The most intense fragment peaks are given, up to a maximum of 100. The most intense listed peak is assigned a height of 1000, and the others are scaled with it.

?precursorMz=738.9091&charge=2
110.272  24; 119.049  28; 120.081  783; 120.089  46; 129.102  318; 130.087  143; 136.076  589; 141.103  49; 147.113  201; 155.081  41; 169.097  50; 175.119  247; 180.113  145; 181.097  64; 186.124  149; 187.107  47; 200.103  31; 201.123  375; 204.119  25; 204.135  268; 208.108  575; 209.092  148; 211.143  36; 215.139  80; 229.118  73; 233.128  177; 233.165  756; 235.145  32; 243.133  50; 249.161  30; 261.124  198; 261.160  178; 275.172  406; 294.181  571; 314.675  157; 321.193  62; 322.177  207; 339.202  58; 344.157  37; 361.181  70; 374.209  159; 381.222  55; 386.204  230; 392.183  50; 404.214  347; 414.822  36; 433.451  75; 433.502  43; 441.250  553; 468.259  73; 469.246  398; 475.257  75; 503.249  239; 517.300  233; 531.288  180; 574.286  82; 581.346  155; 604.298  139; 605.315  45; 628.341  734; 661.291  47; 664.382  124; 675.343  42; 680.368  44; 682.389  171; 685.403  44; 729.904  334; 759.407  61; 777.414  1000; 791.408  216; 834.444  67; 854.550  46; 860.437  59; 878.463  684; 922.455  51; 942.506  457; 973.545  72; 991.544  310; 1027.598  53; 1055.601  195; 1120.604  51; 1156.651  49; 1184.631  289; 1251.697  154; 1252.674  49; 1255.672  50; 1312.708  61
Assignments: 120.08: imm F, 129.10: y1-18, 130.09: y1-17, 136.08: imm Y, 147.11: y1, 186.12: y2-18, 187.11: y2-17, 204.14: y2, 208.11: b2-18, 209.09: b2-17, 211.14: internal PL, 215.14: internal LT, 233.13: internal PY-28, 233.17: internal LF-28, 243.13: internal IE, 261.12: internal PY, 261.16: internal LF, 275.17: y3, 321.19: b3-18, 322.18: b3-17, 339.20: b3, 374.21: internal PYI, 386.20: y4-18, 404.21: y4, 468.26: b4-18, 469.25: b4-17, 475.26: internal LTPY, 503.25: internal PYIE, 517.30: y5, 574.29: internal PYIEA, 581.35: b5-18, 680.37: y6, 682.39: b6-18, 729.90: precursor-18^2+, 759.41: y7-18, 777.41: y7, 878.46: y8, 942.51: b8-18, 973.55: y9-18, 991.54: y9, 1055.60: b9-18, 1120.60: y10-18, 1184.63: b10-18, 1251.70: y11, 1255.67: b11-18, 1312.71: b12-18
Sequence: QPLFLTPYIEAGK
How sure: firm, 99%
Chemical formula: C71H109N15O19; Calculated monoisotopic mass: 1475.8024 Da; Mass error: +0.8 ppm; Intensity explained: 70%; Organism: Homo sapiens; Precursor neutral mass: 1475.804 Da; Order taken from the database: Q1-P2

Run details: The sample was taken from Homo sapiens. The data were collected using HCD fragmentation.